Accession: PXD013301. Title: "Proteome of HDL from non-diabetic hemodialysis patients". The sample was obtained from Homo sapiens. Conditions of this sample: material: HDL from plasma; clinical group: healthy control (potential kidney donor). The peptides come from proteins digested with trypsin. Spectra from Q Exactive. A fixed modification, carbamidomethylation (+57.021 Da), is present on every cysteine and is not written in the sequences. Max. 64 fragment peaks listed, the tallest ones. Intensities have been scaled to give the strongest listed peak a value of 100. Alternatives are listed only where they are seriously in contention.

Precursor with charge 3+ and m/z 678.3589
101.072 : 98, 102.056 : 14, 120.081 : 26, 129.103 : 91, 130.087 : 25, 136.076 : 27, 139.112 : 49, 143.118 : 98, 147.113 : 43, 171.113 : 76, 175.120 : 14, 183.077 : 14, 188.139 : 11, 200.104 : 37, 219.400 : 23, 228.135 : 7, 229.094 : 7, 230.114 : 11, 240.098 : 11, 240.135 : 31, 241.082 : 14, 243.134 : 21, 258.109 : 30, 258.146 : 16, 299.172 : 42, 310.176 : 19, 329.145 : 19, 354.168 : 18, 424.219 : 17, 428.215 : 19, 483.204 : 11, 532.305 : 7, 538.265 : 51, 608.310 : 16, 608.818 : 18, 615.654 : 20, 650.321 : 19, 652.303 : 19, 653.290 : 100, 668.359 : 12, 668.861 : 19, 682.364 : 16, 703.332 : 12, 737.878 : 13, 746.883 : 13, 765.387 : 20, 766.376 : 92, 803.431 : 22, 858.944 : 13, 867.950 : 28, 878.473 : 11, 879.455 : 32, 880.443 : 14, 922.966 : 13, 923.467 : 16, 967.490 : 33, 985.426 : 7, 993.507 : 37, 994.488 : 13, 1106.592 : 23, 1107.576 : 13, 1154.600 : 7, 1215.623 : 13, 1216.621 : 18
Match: VAQELEEKLNILN(+0.98)NNYK
Reliability: 0.90
Could also be: VAQELEEKLNILNN(+0.98)NYK - 0.05
The site of the modification is ambiguous.
Formula: C89H145N23O31
Explained intensity: 75%
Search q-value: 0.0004
Protein's organism: Homo sapiens
Observed mass: 2032.055 Da
Residues whose order the peaks leave open: E7-K8
Peak labels for the leading candidate:
- 101.072: immonium Q
- 102.056: immonium E
- 129.103: y1-H2O
- 130.087: y1-NH3
- 136.076: immonium Y
- 143.118: a2
- 147.113: y1
- 171.113: b2
- 200.104: internal AQ
- 228.135: internal LN
- 229.094: internal NN
- 230.114: internal QE-CO
- 240.098: internal QE-H2O
- 240.135: internal EK-H2O
- 243.134: internal EL
- 258.109: internal QE
- 258.146: internal EK
- 299.172: b3
- 310.176: y2
- 329.145: internal AQE
- 424.219: y3
- 428.215: b4
- 538.265: y4
- 653.290: y5
- 682.364: y11^2
- 737.878: y12-H2O^2
- 746.883: y12^2
- 766.376: y6
- 803.431: y13^2
- 858.944: y14-H2O^2
- 867.950: y14^2
- 879.455: y7
- 922.966: y15-H2O^2
- 923.467: y15-NH3^2
- 967.490: y16^2
- 993.507: y8
- 1106.592: y9
- 1154.600: b10